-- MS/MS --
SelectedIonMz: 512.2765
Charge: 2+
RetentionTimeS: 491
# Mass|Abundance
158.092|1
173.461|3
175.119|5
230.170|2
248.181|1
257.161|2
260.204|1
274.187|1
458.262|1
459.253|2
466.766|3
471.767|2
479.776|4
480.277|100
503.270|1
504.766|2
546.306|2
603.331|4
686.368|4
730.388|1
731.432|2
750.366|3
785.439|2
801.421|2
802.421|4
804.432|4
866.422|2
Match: [+229.1629]-GTSAGM[+15.9949]VR [probable, 90%]
Protein match: Protein FAM118B (FAM118B, Q9BPY3) | Location: 325-332 | Organism: Homo sapiens | Precursor neutral mass: 1022.538 Da | Stretches of unproven order: G1-A4
Peak assignments:
* 158.092 = y1-17
* 175.119 = y1
* 230.170 = tag ion
* 257.161 = y2-17
* 274.187 = y2
* 480.277 = precursor-64^2
* 503.270 = precursor-18^2
* 546.306 = b4
* 603.331 = b5
* 686.368 = b6-64
* 750.366 = b6
* 785.439 = b7-64

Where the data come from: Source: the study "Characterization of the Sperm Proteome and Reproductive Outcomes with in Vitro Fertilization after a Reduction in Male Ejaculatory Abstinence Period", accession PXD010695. Sample: Homo sapiens. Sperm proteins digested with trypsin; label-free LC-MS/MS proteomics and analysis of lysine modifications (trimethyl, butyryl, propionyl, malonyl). Sample conditions: material: sperm from semen; clinical group: normal. The digestion used trypsin. Spectra from Orbitrap Fusion, fragmentation method HCD.